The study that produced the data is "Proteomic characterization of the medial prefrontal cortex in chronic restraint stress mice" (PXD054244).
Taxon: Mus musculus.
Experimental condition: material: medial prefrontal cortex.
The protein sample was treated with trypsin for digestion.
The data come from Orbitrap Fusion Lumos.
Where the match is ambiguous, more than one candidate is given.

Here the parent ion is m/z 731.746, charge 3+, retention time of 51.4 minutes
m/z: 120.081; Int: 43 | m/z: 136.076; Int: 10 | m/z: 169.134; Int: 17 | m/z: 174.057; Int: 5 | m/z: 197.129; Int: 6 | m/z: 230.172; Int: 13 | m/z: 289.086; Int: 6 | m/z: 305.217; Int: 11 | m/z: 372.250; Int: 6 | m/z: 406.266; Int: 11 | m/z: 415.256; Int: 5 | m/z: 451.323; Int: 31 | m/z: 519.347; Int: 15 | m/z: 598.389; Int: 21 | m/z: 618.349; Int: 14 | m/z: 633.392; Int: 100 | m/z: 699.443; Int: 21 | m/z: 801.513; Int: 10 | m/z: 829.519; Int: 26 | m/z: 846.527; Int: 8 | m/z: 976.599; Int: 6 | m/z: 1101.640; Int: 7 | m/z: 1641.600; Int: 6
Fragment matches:
451.323: y1 +K(tmtpro)
598.389: y2 +F
699.443: y3 +T
406.266: b1 +(tmtpro)-T
519.347: b2 +L
633.392: b3 +N
829.519: b5 +PV
976.599: b6 +F
169.134: internal-PV-28
197.129: internal-PV
120.081: F immonium
305.217: tag ion
Match: (tmtpro)-TLNPVFNEQFTFK(tmtpro) (confidence 0.99)
Modified residues: a TMTpro tag on the N-terminus and a TMTpro tag on K13
Chemical formula: C91[13C]14H159N19[15N]4O27
Share of listed intensity explained: 78%
Backbone bonds with an ion: 8 of 12
Protein: Synaptotagmin-1 (Syt1, P46096)
Protein positions: 201-213
Species: Mus musculus
Precursor neutral mass: 2192.216 Da